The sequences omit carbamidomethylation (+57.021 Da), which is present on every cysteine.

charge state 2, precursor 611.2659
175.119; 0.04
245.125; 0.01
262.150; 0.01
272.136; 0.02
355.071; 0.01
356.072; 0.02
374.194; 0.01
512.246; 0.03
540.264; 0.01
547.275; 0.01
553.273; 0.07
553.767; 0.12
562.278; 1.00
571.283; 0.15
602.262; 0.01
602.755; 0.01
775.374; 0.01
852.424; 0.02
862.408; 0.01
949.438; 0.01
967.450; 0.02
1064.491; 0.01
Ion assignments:
y1 +R: 175.119
y2 +S: 262.150
y4 +YS: 512.246
b2 +RD: 272.136
y2-NH3: 245.125
y8-H3PO4: 852.424
y9-H3PO4: 967.450
b7-H3PO4: 775.374
b8-H3PO4: 862.408
b9-H3PO4: 949.438
prec-H3PO4++: 562.278
prec-H2O++: 602.262
prec-NH3++: 602.755
Best hit: RDS[Phospho]LGTYSSR
Match confidence: tentative, 60%
Other possibilities: RDSLGT[Phospho]YSSR (doubtful, 35%)
Localization is not certain.

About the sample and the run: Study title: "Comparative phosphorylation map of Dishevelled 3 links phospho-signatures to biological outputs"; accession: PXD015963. Organism: Homo sapiens. Proteins were subjected to digestion with trypsin. The fragmentation method was HCD, and the measurements were made on LTQ Orbitrap Elite.